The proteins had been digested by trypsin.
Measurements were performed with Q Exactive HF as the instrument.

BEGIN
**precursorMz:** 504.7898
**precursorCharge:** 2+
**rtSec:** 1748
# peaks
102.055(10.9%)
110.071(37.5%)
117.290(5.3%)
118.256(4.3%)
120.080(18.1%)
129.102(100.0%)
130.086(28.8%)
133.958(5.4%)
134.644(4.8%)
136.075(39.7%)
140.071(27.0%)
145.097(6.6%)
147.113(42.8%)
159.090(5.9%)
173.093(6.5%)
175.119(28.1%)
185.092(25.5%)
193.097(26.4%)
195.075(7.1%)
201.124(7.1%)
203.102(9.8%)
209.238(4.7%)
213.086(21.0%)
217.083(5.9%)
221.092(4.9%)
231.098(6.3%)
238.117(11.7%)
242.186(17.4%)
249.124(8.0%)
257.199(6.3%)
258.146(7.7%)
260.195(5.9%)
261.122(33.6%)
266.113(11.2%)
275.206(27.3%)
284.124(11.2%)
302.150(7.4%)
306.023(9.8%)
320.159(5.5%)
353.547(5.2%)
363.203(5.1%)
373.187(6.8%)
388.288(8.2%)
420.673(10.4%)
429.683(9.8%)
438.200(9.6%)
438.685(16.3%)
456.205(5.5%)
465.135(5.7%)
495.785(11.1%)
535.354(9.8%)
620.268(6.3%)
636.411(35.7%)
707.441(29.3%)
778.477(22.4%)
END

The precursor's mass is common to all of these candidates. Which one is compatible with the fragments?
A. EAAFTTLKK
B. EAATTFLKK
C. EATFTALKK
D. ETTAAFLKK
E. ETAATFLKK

ETAATFLKK, candidate E.

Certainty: very strong, 99%
Ion assignments:
147.113: y1 +K
275.206: y2 +K
388.288: y3 +L
535.354: y4 +F
636.411: y5 +T
707.441: y6 +A
778.477: y7 +A
231.098: b2 +ET
129.102: y1-18
130.086: y1-17
213.086: b2-18
284.124: b3-18
456.205: b5-18
102.055: a1
203.102: a2
495.785: prec-18^2+
302.150: internal ATF-18
320.159: internal ATF
120.080: imm F